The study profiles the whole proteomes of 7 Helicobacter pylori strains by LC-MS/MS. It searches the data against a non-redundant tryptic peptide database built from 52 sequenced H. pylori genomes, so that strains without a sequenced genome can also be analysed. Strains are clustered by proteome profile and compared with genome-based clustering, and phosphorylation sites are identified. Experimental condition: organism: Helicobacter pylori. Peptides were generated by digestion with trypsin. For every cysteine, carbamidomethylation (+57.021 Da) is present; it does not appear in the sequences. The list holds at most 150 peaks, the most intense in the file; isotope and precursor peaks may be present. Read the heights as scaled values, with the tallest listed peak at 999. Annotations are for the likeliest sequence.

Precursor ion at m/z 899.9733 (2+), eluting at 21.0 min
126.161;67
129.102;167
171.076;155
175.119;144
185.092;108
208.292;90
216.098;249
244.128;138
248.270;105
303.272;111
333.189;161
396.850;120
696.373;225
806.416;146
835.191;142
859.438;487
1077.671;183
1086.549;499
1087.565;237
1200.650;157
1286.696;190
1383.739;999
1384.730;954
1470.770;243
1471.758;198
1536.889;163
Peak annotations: 175.119 (y1); 333.189 (y3); 696.373 (y6); 859.438 (y7); 1086.549 (y9); 1286.696 (y11); 1383.739 (y12); 1470.770 (y13); 185.092 (internal SP); 216.098 (internal SQ); 1087.565 (y9 isotope); 1384.730 (y12 isotope); 1471.758 (y13 isotope)
Plausible peptides:
#1 LSQSPSLNLYSLYASR (confidence 99%)
Observed mass: 1797.932 Da